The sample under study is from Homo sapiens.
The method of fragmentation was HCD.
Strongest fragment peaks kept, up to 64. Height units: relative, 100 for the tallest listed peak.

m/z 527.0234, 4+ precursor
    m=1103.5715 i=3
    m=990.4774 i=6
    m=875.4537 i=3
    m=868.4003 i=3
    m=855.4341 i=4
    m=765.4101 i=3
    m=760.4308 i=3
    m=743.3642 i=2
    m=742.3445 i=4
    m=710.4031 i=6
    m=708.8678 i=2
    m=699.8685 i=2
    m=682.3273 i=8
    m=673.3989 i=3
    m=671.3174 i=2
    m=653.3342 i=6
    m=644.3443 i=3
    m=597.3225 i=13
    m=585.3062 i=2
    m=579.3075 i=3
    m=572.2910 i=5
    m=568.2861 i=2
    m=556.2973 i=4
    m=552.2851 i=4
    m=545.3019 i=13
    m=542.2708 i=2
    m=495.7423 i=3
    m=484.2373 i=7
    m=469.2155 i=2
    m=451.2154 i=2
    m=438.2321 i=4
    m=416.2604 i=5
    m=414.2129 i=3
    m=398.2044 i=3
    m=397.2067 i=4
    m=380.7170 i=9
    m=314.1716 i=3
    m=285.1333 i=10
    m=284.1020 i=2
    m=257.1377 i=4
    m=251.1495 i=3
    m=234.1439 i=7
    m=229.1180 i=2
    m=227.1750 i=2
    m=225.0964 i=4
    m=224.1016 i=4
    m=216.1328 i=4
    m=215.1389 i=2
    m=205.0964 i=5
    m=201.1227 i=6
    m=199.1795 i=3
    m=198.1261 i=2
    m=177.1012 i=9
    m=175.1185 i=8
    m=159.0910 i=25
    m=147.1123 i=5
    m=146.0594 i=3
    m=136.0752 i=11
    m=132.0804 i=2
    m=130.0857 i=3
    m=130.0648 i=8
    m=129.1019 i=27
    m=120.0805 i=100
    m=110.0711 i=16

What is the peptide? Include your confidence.
  FGFSHLEALLDDSKELQR (0.99)

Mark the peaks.
imm(H) 110.0711, imm(F) 120.0805, y1 175.1185, a2 177.1012, int LL-CO 199.1795, int LD-CO 201.1227, b2 205.0964, int SK 216.1328, int SH 225.0964, int LL 227.1750, int LD 229.1180, int HL 251.1495, int LEA 314.1716, y6++ 380.7170, y3 416.2604, y7++ 438.2321, y8++ 495.7423, y4 545.3019, y9++ 552.2851, y14+++ 556.2973, y15+++ 585.3062, y11++ 644.3443, y17+++ 653.3342, y5 673.3989, y12-H2O++ 699.8685, y12++ 708.8678, y6 760.4308, y13++ 765.4101, y7 875.4537, y8 990.4774, y9 1103.5715

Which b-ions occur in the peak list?
b2.